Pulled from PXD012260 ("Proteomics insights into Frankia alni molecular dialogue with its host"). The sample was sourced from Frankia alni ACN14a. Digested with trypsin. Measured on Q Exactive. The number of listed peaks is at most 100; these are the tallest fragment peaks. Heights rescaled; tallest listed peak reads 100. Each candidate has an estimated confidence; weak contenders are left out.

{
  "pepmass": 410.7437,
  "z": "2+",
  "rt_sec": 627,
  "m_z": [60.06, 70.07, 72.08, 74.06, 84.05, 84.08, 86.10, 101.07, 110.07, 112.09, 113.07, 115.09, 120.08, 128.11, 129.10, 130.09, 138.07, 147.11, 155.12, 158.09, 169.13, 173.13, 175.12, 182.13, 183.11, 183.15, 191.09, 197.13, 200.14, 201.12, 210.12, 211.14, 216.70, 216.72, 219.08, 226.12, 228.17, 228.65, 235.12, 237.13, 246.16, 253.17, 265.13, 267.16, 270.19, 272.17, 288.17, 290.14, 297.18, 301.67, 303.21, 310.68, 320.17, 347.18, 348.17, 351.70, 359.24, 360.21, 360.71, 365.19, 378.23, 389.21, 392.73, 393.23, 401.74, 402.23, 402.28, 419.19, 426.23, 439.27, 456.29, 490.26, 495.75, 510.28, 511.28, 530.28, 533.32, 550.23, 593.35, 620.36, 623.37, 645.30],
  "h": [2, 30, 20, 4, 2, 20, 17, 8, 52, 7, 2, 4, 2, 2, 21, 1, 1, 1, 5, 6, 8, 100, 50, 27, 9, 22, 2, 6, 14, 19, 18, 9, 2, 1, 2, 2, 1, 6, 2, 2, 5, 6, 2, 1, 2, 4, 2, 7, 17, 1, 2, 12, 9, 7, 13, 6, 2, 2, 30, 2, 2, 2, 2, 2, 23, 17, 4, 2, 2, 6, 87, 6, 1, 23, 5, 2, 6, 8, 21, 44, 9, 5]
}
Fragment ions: 175.12 = y1; 246.16 = y2; 359.24 = y3; 456.29 = y4; 228.65 = y4 2+; 593.35 = y5; 297.18 = y5 2+; 365.19 = b3; 288.17 = b5 2+; 158.09 = y1-NH3; 439.27 = y4-NH3; 210.12 = b2-H2O; 347.18 = b3-H2O; 348.17 = b3-NH3; 101.07 = a1; 200.14 = a2; 401.74 = precursor-H2O 2+; 402.23 = precursor-NH3 2+; 183.15 = internal-PL-CO; 211.14 = internal-PL; 235.12 = internal-HP; 237.13 = internal-VH; 70.07 = P immonium; 72.08 = V immonium; 84.05 = Q-NH3 immonium; 86.10 = L/I immonium; 110.07 = H immonium; 112.09 = R-NH3 immonium
Rank 1: QVHPLAR
Reliability: very high, 98%
PTMs: none | Calculated monoisotopic mass: 819.4715 Da | Mass error: +1.6 ppm | Explained intensity: 51% | Bonds covered: 5 of 6 | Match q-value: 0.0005 | Protein: VWA domain-containing protein (FRAAL1933, Q0RPF0) | Residues: 251-257 | Protein's organism: Frankia alni | Residues whose order the peaks leave open: Q1-V2